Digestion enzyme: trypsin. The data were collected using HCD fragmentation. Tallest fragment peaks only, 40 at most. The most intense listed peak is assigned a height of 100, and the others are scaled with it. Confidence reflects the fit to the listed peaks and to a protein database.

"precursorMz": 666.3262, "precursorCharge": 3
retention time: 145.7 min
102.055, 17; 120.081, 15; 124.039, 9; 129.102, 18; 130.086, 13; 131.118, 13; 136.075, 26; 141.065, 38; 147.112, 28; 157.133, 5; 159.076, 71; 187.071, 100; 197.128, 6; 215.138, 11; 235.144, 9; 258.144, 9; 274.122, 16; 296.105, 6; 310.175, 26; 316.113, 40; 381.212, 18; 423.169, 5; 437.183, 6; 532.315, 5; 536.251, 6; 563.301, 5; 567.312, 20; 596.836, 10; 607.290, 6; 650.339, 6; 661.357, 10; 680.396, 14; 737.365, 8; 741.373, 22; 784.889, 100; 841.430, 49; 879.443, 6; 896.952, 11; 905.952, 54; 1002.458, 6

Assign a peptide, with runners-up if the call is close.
{"GEELSC(+57.02)EERNLLSVAYK": "almost certain, 99%"}

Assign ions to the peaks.
784.889 y13^2, 187.071 b2, 159.076 a2, 905.952 y15^2, 841.430 y14^2, 316.113 b3, 147.112 y1, 136.075 imm Y, 310.175 y2, 741.373 y12^2, 567.312 y5, 381.212 y3, 129.102 y1-H2O, 102.055 imm E, 680.396 y6, 130.086 y1-NH3, 896.952 y15-H2O^2, 596.836 y10^2, 661.357 y11^2, 258.144 int. SVA, 532.315 y9^2

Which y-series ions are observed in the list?
y1, y2, y3, y5, y6, y9, y10, y11, y12, y13, y14 and y15.

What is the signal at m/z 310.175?
The peak at m/z 310.175 is y2: the last 2 residues (YK), charge 1+.

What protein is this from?
14-3-3 protein sigma (SFN, P31947), residues 33 to 49.

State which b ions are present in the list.
b2 and b3.